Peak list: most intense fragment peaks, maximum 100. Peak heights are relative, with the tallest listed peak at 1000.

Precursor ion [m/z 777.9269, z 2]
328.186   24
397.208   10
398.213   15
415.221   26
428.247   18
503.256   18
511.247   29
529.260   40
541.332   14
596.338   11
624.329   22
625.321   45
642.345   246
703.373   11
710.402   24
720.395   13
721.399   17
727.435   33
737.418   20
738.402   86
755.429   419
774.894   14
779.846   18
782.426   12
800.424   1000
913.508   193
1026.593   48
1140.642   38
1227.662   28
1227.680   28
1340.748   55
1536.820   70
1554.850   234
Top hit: DVLSNLIPK[Lactyl]EQAR
Match probability: 0.75
Other contenders: something unlisted (confidence 0.25)
Precursor neutral mass: 1553.839 Da
Fragment matches: 800.42 y6; 755.43 b7; 642.35 b6; 1554.85 prec; 913.51 y7; 738.40 b7-NH3; 1340.75 y11; 1026.59 y8; 625.32 b6-NH3; 529.26 b5; 1140.64 y9; 727.44 a7; 511.25 b5-H2O; 1227.66 y10; 415.22 b4; 328.19 b3; 624.33 b6-H2O; 737.42 b7-H2O; 503.26 y4; 428.25 int. LSNL; 703.37 y5; 397.21 b4-H2O

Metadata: The origin of the sample is Mus musculus. The peptides result from digestion with trypsin. Instrument for these spectra: timsTOF Pro. The software merged each recognised isotope cluster into one peak at charge 1.